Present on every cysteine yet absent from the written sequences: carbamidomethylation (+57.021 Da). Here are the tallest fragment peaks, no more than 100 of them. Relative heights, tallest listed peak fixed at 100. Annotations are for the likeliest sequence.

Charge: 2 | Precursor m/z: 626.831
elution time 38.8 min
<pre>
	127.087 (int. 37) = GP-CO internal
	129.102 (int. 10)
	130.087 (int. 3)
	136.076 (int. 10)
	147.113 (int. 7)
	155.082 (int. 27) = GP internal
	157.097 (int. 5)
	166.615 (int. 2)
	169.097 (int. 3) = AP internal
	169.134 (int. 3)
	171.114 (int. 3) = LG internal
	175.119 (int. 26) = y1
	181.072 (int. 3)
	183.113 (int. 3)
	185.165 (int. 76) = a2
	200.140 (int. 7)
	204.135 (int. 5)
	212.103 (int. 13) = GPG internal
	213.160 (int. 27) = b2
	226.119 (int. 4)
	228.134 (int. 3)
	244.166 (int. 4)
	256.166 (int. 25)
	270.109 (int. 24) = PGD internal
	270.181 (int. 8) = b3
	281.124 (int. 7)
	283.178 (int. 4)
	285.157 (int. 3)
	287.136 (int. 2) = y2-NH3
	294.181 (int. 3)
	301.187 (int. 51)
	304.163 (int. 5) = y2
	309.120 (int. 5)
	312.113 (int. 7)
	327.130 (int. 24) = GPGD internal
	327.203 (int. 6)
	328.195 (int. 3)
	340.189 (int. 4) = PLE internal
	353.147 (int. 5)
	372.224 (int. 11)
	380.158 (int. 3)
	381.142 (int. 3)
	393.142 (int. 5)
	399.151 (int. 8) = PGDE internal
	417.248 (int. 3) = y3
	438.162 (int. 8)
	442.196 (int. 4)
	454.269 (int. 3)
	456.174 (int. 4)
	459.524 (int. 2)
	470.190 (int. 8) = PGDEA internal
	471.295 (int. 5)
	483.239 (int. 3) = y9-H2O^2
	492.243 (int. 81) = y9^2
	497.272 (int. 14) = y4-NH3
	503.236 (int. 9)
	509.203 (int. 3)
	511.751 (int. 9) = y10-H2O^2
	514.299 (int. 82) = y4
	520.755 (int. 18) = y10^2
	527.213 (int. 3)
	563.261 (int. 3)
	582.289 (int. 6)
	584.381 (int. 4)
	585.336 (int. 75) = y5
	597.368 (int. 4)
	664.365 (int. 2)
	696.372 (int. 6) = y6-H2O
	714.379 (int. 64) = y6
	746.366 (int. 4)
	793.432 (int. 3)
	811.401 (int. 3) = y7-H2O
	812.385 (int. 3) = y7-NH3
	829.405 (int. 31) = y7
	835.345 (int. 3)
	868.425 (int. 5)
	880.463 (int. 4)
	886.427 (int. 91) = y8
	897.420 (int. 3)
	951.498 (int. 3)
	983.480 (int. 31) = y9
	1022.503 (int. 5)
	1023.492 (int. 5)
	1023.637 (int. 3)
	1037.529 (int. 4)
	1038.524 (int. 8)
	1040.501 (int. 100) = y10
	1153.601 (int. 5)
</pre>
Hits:
* VLGPGDEAPLER (prob. 99%)
PTMs: none | Calculated mass: 1251.6459 Da | Taxon: Homo sapiens

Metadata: The sample is from Homo sapiens. Ions fragmented via HCD.